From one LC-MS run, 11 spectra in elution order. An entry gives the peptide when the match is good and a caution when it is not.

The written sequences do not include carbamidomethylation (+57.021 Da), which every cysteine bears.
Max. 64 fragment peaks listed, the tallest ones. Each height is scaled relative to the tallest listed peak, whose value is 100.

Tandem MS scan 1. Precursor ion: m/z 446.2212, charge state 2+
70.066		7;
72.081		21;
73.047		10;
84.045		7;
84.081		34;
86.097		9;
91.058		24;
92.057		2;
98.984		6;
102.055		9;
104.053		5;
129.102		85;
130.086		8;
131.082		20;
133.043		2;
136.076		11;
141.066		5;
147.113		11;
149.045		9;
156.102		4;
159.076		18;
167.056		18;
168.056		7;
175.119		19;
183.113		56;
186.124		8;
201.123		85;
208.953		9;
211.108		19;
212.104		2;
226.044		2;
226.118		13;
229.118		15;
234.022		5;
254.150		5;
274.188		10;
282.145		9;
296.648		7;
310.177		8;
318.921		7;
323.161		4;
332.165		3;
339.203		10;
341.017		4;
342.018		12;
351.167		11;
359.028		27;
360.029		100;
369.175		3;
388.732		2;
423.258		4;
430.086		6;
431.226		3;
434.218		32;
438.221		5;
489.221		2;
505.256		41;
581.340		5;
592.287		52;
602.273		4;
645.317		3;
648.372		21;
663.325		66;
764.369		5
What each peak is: 175.119 [y(1) +R], 274.188 [y(2) +V], 434.218 [y(3) +C], 505.256 [y(4) +A], 592.287 [y(5) +S], 296.648 [y(5)(2+)], 663.325 [y(6) +A], 332.165 [y(6)(2+)], 229.118 [b(2) +EV], 645.317 [y(6)-H2O], 323.161 [y(6)-H2O(2+)], 211.108 [b(2)-H2O], 282.145 [b(3)-H2O], 369.175 [b(4)-H2O], 102.055 [a(1)], 201.123 [a(2)], 72.081 [imm V], 84.045 [imm E-H2O], 133.043 [imm C(cam)]
Candidate: EVASACVR, 99%
Elemental formula: C35H62N12O13S
Intensity explained: 39%
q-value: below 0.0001
Residues the ladder does not order: E1-V2

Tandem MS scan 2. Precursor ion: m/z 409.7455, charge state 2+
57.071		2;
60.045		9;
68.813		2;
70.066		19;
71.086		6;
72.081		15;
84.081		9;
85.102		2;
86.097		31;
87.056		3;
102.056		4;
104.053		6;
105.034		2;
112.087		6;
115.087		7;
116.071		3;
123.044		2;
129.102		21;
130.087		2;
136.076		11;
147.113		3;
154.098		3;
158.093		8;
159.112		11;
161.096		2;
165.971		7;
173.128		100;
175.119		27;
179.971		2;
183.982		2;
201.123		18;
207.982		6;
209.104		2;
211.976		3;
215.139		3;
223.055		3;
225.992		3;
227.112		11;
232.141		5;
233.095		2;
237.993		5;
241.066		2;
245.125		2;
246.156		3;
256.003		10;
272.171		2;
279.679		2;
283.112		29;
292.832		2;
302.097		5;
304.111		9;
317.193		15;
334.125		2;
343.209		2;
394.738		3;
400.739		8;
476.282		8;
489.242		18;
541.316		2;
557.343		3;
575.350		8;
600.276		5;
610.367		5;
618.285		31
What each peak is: 175.119 [y(1) +R], 476.282 [y(4) +TLS], 575.350 [y(5) +V], 343.209 [b(3) +SRV], 557.343 [b(5) +TL], 158.093 [y(1)-NH3], 245.125 [y(2)-NH3], 227.112 [b(2)-NH3], 60.045 [a(1)], 400.739 [prec-H2O(2+)], 72.081 [imm V], 86.097 [imm L/I], 112.087 [imm R-NH3]
Candidate: SRVTLSR, 90%
Elemental formula: C33H63N13O11
Intensity explained: 24%
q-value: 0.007
Residues the ladder does not order: S1-R2, T4-L5

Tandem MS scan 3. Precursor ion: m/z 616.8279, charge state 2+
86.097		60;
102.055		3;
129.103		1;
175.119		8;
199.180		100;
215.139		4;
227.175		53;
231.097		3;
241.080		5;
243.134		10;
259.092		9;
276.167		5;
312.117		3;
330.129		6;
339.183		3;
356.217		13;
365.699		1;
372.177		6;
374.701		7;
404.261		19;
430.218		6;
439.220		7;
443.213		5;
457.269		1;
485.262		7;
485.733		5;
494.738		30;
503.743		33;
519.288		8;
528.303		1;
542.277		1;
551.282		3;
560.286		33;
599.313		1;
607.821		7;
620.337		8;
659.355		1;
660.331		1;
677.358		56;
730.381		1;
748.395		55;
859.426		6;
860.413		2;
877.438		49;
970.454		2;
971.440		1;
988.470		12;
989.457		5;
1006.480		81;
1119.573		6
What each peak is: 175.119 [y(1) +R], 276.167 [y(2) +T], 404.261 [y(3) +K], 519.288 [y(4) +D], 620.337 [y(5) +T], 677.358 [y(6) +G], 339.183 [y(6)(2+)], 748.395 [y(7) +A], 374.701 [y(7)(2+)], 877.438 [y(8) +E], 439.220 [y(8)(2+)], 1006.480 [y(9) +E], 503.743 [y(9)(2+)], 1119.573 [y(10) +L], 560.286 [y(10)(2+)], 227.175 [b(2) +LL], 356.217 [b(3) +E], 485.262 [b(4) +E], 660.331 [y(6)-NH3], 730.381 [y(7)-H2O], 365.699 [y(7)-H2O(2+)], 859.426 [y(8)-H2O], 860.413 [y(8)-NH3], 430.218 [y(8)-H2O(2+)], 988.470 [y(9)-H2O], 989.457 [y(9)-NH3], 494.738 [y(9)-H2O(2+)], 551.282 [y(10)-H2O(2+)], 199.180 [a(2)], 457.269 [a(4)], 607.821 [prec-H2O(2+)], 215.139 [int LE-CO], 231.097 [int EE-CO], 241.080 [int EE-H2O], 243.134 [int LE], 259.092 [int EE], 312.117 [int EEA-H2O], 330.129 [int EEA], 372.177 [int LEE], 443.213 [int LEEA], 86.097 [imm L/I], 102.055 [imm E]
Candidate: LLEEAGTDKTR, 99%
Elemental formula: C51H89N15O20
Intensity explained: 98%
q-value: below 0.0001
Residues the ladder does not order: none

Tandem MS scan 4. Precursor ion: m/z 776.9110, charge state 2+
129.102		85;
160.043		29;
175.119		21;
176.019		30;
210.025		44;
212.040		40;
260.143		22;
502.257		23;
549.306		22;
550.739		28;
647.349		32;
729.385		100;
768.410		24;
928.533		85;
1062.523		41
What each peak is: 175.119 [y(1) +R], 729.385 [y(6)], 928.533 [y(8) +AK], 647.349 [y(11)(2+) +TYT], 260.143 [b(2) +MK], 768.410 [prec-NH3(2+)]
Candidate: MKTYTAKPETVQR, 90%
Elemental formula: C67H113N19O21S
Intensity explained: 45%
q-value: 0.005
Residues the ladder does not order: M1-K2, T3-T5, A6-K7, P8-Q12

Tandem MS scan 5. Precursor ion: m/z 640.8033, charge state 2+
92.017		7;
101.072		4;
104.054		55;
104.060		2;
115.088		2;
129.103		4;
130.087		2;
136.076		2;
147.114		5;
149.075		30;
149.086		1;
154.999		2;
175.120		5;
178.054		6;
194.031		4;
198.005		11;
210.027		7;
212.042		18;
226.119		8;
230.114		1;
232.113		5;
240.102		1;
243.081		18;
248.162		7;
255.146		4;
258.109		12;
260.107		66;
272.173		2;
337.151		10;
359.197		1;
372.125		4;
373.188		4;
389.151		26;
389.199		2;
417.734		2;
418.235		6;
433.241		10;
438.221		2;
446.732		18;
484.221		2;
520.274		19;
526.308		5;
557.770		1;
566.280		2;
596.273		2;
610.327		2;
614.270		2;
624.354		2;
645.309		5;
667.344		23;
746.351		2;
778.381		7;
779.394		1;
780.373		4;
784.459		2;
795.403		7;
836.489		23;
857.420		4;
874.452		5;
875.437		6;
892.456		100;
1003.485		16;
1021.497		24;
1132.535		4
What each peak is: 147.114 [y(1) +K], 248.162 [y(2) +T], 433.241 [y(4) +GQ], 520.274 [y(5) +S], 667.344 [y(6) +F], 795.403 [y(7) +Q], 892.456 [y(8) +P], 446.732 [y(8)(2+)], 1021.497 [y(9) +E], 260.107 [b(2) +MQ], 389.151 [b(3) +E], 614.270 [b(5) +PQ], 129.103 [y(1)-H2O], 130.087 [y(1)-NH3], 359.197 [y(3)-NH3], 778.381 [y(7)-NH3], 389.199 [y(7)-H2O(2+)], 874.452 [y(8)-H2O], 875.437 [y(8)-NH3], 438.221 [y(8)-NH3(2+)], 1003.485 [y(9)-H2O], 1132.535 [y(10)-NH3], 566.280 [y(10)-H2O(2+)], 243.081 [b(2)-NH3], 372.125 [b(3)-NH3], 232.113 [a(2)], 226.119 [int PQ], 230.114 [int QT], 258.109 [int QE], 373.188 [int PQF], 101.072 [imm Q], 104.054 [imm M]
Candidate: MQEPQFSGQTK, 99%
Elemental formula: C54H85N15O19S
Intensity explained: 73%
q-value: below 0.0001
Residues the ladder does not order: M1-Q2, G8-Q9

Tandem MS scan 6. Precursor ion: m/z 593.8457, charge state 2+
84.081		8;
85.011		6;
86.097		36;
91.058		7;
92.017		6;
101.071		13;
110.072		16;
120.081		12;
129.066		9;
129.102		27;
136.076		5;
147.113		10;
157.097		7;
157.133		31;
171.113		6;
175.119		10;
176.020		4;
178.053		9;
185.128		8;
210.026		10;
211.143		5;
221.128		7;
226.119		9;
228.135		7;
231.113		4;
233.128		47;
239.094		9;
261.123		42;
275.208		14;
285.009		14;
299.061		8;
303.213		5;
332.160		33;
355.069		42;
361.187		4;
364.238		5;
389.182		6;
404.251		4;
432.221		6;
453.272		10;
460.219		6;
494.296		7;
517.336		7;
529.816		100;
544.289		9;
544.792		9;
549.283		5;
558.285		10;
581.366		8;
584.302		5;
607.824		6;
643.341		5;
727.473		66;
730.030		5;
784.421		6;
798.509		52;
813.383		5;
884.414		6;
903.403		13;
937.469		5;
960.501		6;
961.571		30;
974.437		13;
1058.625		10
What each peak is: 147.113 [y(1) +K], 275.208 [y(2) +K], 404.251 [y(3) +E], 517.336 [y(4) +L], 727.473 [y(6) +PL], 364.238 [y(6)(2+)], 798.509 [y(7) +A], 961.571 [y(8) +Y], 1058.625 [y(9) +P], 529.816 [y(9)(2+)], 129.066 [b(2) +GA], 226.119 [b(3) +P], 389.182 [b(4) +Y], 460.219 [b(5) +A], 129.102 [y(1)-H2O], 101.071 [a(2)], 361.187 [a(4)], 432.221 [a(5)], 211.143 [int PL], 233.128 [int PY-CO], 261.123 [int PY], 332.160 [int APY], 453.272 [int PLLE], 581.366 [int PLLEK], 84.081 [imm K-NH3], 86.097 [imm L/I], 136.076 [imm Y]
Candidate: GAPYAPLLEKK, 99%
Elemental formula: C56H91N13O15
Intensity explained: 62%
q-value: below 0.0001
Residues the ladder does not order: G1-A2, P6-L7

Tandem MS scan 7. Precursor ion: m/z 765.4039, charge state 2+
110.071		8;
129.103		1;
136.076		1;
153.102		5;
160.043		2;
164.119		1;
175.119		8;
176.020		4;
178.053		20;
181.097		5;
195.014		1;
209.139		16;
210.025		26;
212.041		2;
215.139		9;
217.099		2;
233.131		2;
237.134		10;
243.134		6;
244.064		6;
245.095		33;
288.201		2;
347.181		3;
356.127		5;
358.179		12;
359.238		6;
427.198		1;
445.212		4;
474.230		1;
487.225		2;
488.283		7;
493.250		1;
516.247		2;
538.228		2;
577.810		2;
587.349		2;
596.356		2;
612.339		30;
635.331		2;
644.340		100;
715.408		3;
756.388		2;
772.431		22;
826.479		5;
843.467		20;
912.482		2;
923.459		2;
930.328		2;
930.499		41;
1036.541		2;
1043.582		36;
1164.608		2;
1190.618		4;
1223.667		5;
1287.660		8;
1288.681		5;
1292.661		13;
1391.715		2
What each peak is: 175.119 [y(1) +R], 288.201 [y(2) +L], 359.238 [y(3) +A], 488.283 [y(4) +E], 587.349 [y(5) +V], 715.408 [y(6) +Q], 772.431 [y(7) +G], 843.467 [y(8) +A], 930.499 [y(9) +S], 1043.582 [y(10) +L], 1190.618 [y(11) +M[+15.9949]], 1287.660 [y(12) +P], 644.340 [y(12)(2+)], 243.134 [b(2) +IE], 487.225 [b(4) +PM[+15.9949]], 912.482 [y(9)-H2O], 1223.667 [y(12)-CH4SO], 612.339 [y(12)-CH4SO(2+)], 635.331 [y(12)-H2O(2+)], 215.139 [a(2)], 217.099 [int PM[+15.9949]-CO], 245.095 [int PM[+15.9949]], 358.179 [int PM[+15.9949]L], 445.212 [int PM[+15.9949]LS], 516.247 [int PM[+15.9949]LSA]
Candidate: IEPM[+15.9949]LSAGQVEALR, 99%
Elemental formula: C65H112N18O22S
Intensity explained: 69%
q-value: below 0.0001
Residues the ladder does not order: I1-E2

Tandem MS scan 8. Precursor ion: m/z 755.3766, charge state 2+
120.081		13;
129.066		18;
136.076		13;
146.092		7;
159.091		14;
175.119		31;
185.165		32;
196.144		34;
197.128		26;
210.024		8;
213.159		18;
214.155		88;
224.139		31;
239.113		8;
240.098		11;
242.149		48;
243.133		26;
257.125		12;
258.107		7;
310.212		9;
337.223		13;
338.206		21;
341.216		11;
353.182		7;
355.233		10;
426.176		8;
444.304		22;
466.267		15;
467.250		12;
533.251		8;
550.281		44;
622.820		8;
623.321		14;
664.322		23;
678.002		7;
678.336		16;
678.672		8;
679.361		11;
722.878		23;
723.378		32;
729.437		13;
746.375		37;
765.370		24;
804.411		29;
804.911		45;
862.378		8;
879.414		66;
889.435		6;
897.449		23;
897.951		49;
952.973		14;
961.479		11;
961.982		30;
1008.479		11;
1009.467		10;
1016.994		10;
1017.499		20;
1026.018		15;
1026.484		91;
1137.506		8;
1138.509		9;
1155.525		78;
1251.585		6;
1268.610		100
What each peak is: 175.119 [y(1) +R], 550.281 [y(4) +PMF], 664.322 [y(5) +N], 765.370 [y(6) +T], 879.414 [y(7) +N], 1026.484 [y(8) +F], 1155.525 [y(9) +E], 1268.610 [y(10) +I], 242.149 [b(2) +QI], 355.233 [b(3) +I], 533.251 [y(4)-NH3], 1008.479 [y(8)-H2O], 1137.506 [y(9)-H2O], 1251.585 [y(10)-NH3], 224.139 [b(2)-H2O], 337.223 [b(3)-H2O], 338.206 [b(3)-NH3], 466.267 [b(4)-H2O], 467.250 [b(4)-NH3], 214.155 [a(2)], 746.375 [prec-H2O(2+)], 243.133 [int IE], 120.081 [imm F], 1138.509 [y(9)-H2O M+1]
Candidate: QIIEFNTNPMFR, 99%
Elemental formula: C68H104N18O19S
Intensity explained: 55%
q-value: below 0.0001
Residues the ladder does not order: Q1-I2, P9-F11

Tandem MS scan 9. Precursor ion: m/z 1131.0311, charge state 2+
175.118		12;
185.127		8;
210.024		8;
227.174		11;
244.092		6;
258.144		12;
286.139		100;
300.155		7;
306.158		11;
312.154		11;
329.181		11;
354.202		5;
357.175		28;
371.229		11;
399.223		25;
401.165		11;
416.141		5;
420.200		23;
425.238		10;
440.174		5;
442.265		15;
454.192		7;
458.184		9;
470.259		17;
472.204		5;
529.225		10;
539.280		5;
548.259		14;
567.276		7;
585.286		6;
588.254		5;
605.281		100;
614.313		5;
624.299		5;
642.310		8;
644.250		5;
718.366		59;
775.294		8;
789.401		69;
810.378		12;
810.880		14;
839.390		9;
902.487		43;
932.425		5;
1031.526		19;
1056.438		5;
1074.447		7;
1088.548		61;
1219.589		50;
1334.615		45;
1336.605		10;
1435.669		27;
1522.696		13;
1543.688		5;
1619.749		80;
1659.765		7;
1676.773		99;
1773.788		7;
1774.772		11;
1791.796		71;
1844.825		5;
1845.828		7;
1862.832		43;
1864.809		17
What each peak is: 175.118 [y(1) +R], 306.158 [y(2) +M], 420.200 [y(3) +N], 548.259 [y(4) +Q], 605.281 [y(5) +G], 718.366 [y(6) +L], 789.401 [y(7) +A], 902.487 [y(8) +L], 1031.526 [y(9) +E], 1088.548 [y(10) +G], 1219.589 [y(11) +M], 1334.615 [y(12) +D], 1435.669 [y(13) +T], 1522.696 [y(14) +S], 1619.749 [y(15) +P], 810.378 [y(15)(2+)], 1676.773 [y(16) +G], 1791.796 [y(17) +D], 1862.832 [y(18) +A], 286.139 [b(3) +GDI], 399.223 [b(4) +L], 470.259 [b(5) +A], 585.286 [b(6) +D], 642.310 [b(7) +G], 1543.688 [b(16)], 588.254 [y(5)-NH3], 1773.788 [y(17)-H2O], 1774.772 [y(17)-NH3], 1844.825 [y(18)-H2O], 567.276 [b(6)-H2O], 624.299 [b(7)-H2O], 258.144 [a(3)], 371.229 [a(4)], 442.265 [a(5)], 614.313 [a(7)], 185.127 [int LA], 227.174 [int IL], 244.092 [int ADG], 300.155 [int LAD], 357.175 [int LADG], 401.165 [int PSTD], 810.880 [y(15)(2+) M+1], 1845.828 [y(18)-H2O M+1]
Candidate: GDILADGPSTDMGELALGQNMR, 99%
Elemental formula: C92H153N27O35S2
Intensity explained: 88%
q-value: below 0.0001
Residues the ladder does not order: G1-I3

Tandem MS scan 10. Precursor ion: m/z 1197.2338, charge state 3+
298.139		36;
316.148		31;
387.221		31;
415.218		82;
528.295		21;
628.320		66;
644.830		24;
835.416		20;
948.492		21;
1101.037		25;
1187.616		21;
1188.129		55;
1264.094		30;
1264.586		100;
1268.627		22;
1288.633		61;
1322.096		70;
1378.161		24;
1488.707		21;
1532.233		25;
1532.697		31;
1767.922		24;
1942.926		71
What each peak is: 1288.633 [y(12)], 644.830 [y(12)(2+)], 1942.926 [y(18)], 1264.094 [y(24)(2+)], 1378.161 [y(26)(2+) +ID], 316.148 [b(3) +LSD], 415.218 [b(4) +V], 528.295 [b(5) +L], 835.416 [b(8) +SGY], 948.492 [b(9) +I], 298.139 [b(3)-H2O], 387.221 [a(4)]
Candidate: LSDVLSGYIDPDDGSLPAEEVEPVNLKDDSADSK, 60%; something unlisted, 40%

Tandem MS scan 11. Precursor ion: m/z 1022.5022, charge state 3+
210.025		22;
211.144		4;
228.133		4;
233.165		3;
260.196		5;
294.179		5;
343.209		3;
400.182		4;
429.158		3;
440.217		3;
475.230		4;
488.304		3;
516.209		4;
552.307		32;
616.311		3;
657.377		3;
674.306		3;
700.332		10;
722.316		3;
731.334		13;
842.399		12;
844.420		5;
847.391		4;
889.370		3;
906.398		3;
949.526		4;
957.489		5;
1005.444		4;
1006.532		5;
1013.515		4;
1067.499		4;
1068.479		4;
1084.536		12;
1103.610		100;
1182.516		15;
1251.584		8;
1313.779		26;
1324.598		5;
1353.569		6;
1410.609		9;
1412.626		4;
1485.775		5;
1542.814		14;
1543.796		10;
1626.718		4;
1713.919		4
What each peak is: 260.196 [y(2) +LK], 488.304 [y(4) +DI], 949.526 [y(8)], 1103.610 [y(10) +PG], 552.307 [y(10)(2+)], 657.377 [y(12)(2+) +PI], 1485.775 [y(14) +GD], 1542.814 [y(15) +G], 906.398 [b(9)], 1353.569 [b(13)], 1410.609 [b(14) +G], 429.158 [b(4)-NH3], 889.370 [b(9)-NH3], 211.144 [int PI], 228.133 [int GIG], 616.311 [int PGSNFI]
Candidate: QTTDAGFGQSTCVGIGGDPIPGSNFIDILK, 90%
Elemental formula: C133H209N35O46S
Intensity explained: 48%
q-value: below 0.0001
Residues the ladder does not order: Q1-Q9, S10-V13, G17-D18, P19-I20, P21-G22, S23-I26, D27-I28, L29-K30

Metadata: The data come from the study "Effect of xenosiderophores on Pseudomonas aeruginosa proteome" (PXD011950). The sample is from Pseudomonas aeruginosa PAO1. The study asks how Pseudomonas aeruginosa changes its proteome when it senses siderophores made by other microbes (xenosiderophores). PAO1 was grown under iron starvation with or without different xenosiderophores, and cell lysates were analysed by shotgun proteomics in biological triplicates. Conditions of this sample: strain: PAO1; material: cell lysate; medium: iron-starvation medium. Cleaved with trypsin. The peptides were measured on Q Exactive.